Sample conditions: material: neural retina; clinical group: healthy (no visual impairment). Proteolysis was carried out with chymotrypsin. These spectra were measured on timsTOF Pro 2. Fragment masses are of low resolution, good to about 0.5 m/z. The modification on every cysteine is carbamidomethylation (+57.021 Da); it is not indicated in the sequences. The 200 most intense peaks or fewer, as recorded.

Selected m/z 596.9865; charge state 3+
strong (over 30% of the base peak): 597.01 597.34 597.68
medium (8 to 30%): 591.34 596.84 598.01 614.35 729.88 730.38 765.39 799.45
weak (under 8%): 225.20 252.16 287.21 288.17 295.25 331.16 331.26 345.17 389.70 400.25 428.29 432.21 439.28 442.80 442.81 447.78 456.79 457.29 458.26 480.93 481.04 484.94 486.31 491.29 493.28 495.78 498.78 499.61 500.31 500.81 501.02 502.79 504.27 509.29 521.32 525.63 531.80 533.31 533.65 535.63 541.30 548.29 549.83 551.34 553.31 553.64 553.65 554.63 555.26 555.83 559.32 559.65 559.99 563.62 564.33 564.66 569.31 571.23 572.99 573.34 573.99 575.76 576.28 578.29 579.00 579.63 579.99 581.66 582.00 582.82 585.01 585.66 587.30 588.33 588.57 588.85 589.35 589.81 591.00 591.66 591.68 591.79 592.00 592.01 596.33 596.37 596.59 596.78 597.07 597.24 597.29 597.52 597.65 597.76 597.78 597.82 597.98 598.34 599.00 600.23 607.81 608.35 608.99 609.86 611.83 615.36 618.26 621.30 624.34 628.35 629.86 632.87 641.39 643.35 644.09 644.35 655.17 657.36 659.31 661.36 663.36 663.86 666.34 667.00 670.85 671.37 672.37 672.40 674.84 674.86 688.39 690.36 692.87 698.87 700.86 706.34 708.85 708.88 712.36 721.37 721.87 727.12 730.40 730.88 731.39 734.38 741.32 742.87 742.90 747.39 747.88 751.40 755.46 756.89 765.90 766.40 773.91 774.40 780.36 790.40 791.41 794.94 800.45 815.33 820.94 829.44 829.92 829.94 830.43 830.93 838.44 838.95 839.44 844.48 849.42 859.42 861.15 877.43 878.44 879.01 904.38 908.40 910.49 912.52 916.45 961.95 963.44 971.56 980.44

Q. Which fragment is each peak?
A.
- 331.26: y3+ +AKL
- 533.31: y5+ +SD
- 661.36: y6+ +Q
- 790.40: y7+ +E
- 877.43: y8+ +S
- 559.65: y10++ +KI
- 614.35: b6+
- 671.37: b7+ +G
- 799.45: b8+ +K
- 912.52: b9+ +I
- 456.79: b9++
- 500.31: b10++ +S
- 729.88: b14++
- 765.39: b15++ +A
- 829.44: b16++ +K
- 555.83: b11-H2O++
- 591.34: prec-H2O+++
- 615.36: b6+ iso1
- 791.41: y7+ iso1
- 800.45: b8+ iso1
- 878.44: y8+ iso1

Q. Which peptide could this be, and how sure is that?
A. GTIRADGKISEQSDAKL (prob. 0.99)

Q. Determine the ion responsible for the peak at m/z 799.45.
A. You are looking at b8+ at m/z 799.45, which corresponds to the first 8 residues (GTIRADGK), charge 1+.

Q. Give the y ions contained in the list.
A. y3, y5, y6, y7, y8 and y10.

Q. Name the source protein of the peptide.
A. ATP synthase F(1) complex subunit alpha, mitochondrial (ATP5F1A, P25705), residues 524 to 540.